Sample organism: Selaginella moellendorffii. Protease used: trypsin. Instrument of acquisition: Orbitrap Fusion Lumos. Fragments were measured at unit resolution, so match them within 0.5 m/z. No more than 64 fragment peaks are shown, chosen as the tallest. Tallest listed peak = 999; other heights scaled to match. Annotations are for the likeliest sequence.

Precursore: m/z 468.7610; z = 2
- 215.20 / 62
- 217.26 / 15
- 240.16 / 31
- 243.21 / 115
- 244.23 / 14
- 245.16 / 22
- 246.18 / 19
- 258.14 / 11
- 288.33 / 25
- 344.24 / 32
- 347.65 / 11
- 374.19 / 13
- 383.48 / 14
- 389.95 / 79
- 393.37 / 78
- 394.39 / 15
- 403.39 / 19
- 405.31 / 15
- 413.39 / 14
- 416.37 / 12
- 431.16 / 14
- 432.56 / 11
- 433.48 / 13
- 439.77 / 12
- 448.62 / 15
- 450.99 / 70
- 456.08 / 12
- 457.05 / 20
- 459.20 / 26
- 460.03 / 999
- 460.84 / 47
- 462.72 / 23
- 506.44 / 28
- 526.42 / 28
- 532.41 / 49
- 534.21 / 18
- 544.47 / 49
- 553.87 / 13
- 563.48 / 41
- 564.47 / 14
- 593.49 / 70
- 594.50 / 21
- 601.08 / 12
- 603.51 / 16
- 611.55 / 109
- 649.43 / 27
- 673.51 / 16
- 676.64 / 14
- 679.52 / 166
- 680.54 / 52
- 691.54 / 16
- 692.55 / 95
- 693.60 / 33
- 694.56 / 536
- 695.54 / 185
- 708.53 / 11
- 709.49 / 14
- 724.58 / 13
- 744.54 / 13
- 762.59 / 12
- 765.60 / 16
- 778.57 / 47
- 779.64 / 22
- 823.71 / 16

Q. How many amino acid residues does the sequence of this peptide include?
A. 8 residues long.

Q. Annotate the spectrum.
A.
393.37 → y3 +FAR
506.44 → y4 +I
593.49 → y5 +S
694.56 → y6 +T
243.21 → b2 +LE
344.24 → b3 +T
544.47 → b5 +SI
526.42 → b5-H2O
215.20 → a2
460.03 → parent-H2O++
394.39 → y3 13C
594.50 → y5 13C
695.54 → y6 13C

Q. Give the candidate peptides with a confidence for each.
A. LETSIFAR (0.99)

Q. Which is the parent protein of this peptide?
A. PCI domain-containing protein (SELMODRAFT_154330, D8SCX9), residues 18 to 25 (not unique: other genes encoding it, 1).